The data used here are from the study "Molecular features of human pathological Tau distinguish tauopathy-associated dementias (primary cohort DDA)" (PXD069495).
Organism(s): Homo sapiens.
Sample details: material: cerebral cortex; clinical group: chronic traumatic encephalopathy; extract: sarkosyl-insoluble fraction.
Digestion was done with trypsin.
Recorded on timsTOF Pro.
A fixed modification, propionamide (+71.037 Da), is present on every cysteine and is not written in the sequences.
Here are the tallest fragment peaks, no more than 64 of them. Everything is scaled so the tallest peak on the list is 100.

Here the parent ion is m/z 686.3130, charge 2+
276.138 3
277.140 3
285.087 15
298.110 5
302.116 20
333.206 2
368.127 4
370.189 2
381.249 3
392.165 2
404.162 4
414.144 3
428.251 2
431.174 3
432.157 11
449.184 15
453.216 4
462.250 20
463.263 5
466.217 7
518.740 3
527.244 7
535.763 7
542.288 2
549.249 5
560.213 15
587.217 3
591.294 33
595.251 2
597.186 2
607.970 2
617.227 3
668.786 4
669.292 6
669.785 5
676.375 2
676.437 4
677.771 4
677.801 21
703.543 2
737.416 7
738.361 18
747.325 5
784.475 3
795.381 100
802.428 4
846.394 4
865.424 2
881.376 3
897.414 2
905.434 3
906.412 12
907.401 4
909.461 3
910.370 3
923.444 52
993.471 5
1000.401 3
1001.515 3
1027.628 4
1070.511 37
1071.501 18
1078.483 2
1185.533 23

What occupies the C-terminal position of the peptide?
Arginine, written R.

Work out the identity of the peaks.
462.250: y3, 591.294: y4, 738.361: y5, 795.381: y6, 923.444: y7, 1070.511: y8, 535.763: y8(2+), 1185.533: y9, 302.116: b2, 449.184: b3, 910.370: b7, 905.434: y7-H2O, 906.412: y7-NH3, 453.216: y7-H2O(2+), 527.244: y8-NH3(2+), 431.174: b3-H2O, 560.213: b4-NH3, 677.801: precursor-NH3(2+)

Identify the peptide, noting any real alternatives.
WDFQGFECIR (confidence 99%)

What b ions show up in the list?
b2, b3 and b7.

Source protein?
Platelet-activating factor acetylhydrolase IB subunit beta (PAFAH1B1, P43034), residues 177 to 186.

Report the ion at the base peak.
m/z 795.381 is y6: the last 6 residues (GFECIR), charge 1+.

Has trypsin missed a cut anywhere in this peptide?
It has none.